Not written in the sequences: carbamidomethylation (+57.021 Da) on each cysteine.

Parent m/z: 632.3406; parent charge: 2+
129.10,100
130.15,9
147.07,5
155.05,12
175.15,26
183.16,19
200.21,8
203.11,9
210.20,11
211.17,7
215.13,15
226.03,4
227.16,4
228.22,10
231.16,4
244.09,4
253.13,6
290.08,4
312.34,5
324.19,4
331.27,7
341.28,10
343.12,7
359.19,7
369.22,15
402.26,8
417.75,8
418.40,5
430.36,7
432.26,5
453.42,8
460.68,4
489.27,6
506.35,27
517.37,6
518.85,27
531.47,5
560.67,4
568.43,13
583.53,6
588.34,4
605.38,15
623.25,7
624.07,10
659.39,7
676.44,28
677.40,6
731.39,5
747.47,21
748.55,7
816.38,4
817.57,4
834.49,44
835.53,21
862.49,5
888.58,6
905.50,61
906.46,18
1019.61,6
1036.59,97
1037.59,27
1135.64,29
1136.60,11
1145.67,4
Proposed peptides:
1) KVMASAAVHGHR	secure
Modifications: none | Chemical formula: C53H90N20O14S | Precursor mass error: +0.0 ppm | Share of listed intensity explained: 67% | Cleavages seen: 11 of 11 | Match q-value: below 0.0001 | Order not shown by the fragments: none
Fragment matches:
129.10,100 (none)
130.15,9 (none)
147.07,5 (none)
155.05,12 (none)
175.15,26 (y1)
183.16,19 (none)
200.21,8 (a2)
203.11,9 (none)
210.20,11 (b2-H2O)
211.17,7 (none)
215.13,15 (none)
226.03,4 (none)
227.16,4 (none)
228.22,10 (b2)
231.16,4 (none)
244.09,4 (none)
253.13,6 (none)
290.08,4 (none)
312.34,5 (y2)
324.19,4 (none)
331.27,7 (a3)
341.28,10 (b3-H2O)
343.12,7 (none)
359.19,7 (b3)
369.22,15 (y3)
402.26,8 (a4)
417.75,8 (y8++)
418.40,5 (none)
430.36,7 (b4)
432.26,5 (none)
453.42,8 (y9++)
460.68,4 (none)
489.27,6 (none)
506.35,27 (y4)
517.37,6 (b5)
518.85,27 (y10++)
531.47,5 (none)
560.67,4 (none)
568.43,13 (y11++)
583.53,6 (none)
588.34,4 (none)
605.38,15 (y5)
623.25,7 (none)
624.07,10 (none)
659.39,7 (none)
676.44,28 (y6)
677.40,6 (y6 M+1)
731.39,5 (none)
747.47,21 (y7)
748.55,7 (y7 M+1)
816.38,4 (y8-H2O)
817.57,4 (none)
834.49,44 (y8)
835.53,21 (y8 M+1)
862.49,5 (none)
888.58,6 (y9-NH3)
905.50,61 (y9)
906.46,18 (y9 M+1)
1019.61,6 (y10-NH3)
1036.59,97 (y10)
1037.59,27 (y10 M+1)
1135.64,29 (y11)
1136.60,11 (y11 M+1)
1145.67,4 (none)

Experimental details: Sample: Mycolicibacterium smegmatis. Experimental condition: material: whole cells; medium: Middlebrook 7H9; time: mid-exponential phase (OD600 0.8); genotype: wild type. Peptides were generated by digestion with trypsin. Spectra were acquired on Orbitrap Fusion. Fragment m/z values are accurate only to about 0.5.